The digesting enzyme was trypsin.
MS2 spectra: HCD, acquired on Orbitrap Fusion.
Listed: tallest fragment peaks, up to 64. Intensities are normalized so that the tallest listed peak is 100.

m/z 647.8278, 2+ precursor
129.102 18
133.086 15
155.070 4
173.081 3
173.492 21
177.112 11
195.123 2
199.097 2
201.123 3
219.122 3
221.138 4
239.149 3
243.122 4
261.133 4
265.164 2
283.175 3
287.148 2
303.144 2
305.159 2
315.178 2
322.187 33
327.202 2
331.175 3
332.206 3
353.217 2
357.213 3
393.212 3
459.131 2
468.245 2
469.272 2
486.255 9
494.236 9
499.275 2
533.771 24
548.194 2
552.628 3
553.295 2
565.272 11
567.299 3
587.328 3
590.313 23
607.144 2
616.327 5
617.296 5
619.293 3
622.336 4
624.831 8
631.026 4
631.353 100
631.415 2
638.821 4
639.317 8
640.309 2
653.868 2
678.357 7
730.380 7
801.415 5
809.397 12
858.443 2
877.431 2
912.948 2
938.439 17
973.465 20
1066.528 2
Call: DLKEMLAGDFR (prob. 99%)
Molecular formula: C56H91N15O18S
Theoretical neutral mass: 1293.6387 Da
Precursor error: +1.8 ppm
Intensity explained: 43%
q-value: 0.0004
Observed mass: 1293.641 Da
Identified fragments: 322.187 y(2); 494.236 y(4); 565.272 y(5); 678.357 y(6); 809.397 y(7); 938.439 y(8); 1066.528 y(9); 533.771 y(9)²⁺; 590.313 y(10)²⁺; 357.213 b(3); 486.255 b(4); 617.296 b(5); 730.380 b(6); 801.415 b(7); 858.443 b(8); 973.465 b(9); 305.159 y(2)-NH3; 468.245 b(4)-H2O; 201.123 a(2); 638.821 precursor-H2O²⁺; 639.317 precursor-NH3²⁺